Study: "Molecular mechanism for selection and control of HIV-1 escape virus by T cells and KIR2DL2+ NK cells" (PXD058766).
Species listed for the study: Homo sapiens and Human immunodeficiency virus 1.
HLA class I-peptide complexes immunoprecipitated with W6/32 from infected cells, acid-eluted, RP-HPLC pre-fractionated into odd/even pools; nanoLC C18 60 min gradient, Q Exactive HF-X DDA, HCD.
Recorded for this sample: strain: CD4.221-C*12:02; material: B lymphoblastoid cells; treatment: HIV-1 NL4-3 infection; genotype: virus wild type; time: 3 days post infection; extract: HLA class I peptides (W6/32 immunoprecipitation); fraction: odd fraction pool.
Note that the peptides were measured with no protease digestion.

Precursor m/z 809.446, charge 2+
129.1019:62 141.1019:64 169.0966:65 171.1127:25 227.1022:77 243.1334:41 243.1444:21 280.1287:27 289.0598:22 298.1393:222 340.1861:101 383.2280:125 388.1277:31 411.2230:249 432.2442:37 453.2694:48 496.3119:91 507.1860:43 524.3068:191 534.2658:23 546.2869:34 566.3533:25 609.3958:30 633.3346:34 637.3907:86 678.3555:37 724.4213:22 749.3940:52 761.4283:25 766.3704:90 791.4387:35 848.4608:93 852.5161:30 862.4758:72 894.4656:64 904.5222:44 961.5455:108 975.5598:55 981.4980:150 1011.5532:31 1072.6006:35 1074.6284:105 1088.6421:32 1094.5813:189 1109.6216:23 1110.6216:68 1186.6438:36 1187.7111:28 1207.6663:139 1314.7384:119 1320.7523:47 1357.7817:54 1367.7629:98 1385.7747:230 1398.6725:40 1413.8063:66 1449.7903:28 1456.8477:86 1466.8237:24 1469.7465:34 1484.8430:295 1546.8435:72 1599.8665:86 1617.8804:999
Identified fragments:
  432.2442 y4
  546.2869 y5 +N
  766.3704 y7 +GY
  894.4656 y8 +K
  981.4980 y9 +S
  1094.5813 y10 +L
  1207.6663 y11 +I
  1320.7523 y12 +I
  1449.7903 y13 +E
  1546.8435 y14 +P
  169.0966 b2 +AP
  298.1393 b3 +E
  411.2230 b4 +I
  524.3068 b5 +I
  637.3907 b6 +L
  724.4213 b7 +S
  852.5161 b8 +K
  1072.6006 b10 +GY
  1186.6438 b11 +N
  1314.7384 b12 +K
  1385.7747 b13 +A
  1484.8430 b14 +V
  280.1287 b3-H2O
  1367.7629 b13-H2O
  1466.8237 b14-H2O
  141.1019 a2
  383.2280 a4
  496.3119 a5
  609.3958 a6
  1357.7817 a13
  1456.8477 a14
  1617.8804 prec
  171.1127 internal AV
  227.1022 internal PE
  243.1334 internal EI
  243.1444 internal NK
  340.1861 internal PEI
  453.2694 internal PEII
  566.3533 internal PEIIL
Rank 1: APEIILSKGYNKAVD
Match confidence: very strong, 99%
Alternative assignments: none in contention
Mods: none | Elemental formula: C73H120N18O23 | Monoisotopic mass: 1616.8774 Da | Matched intensity: 78% | Bonds covered: 13 of 14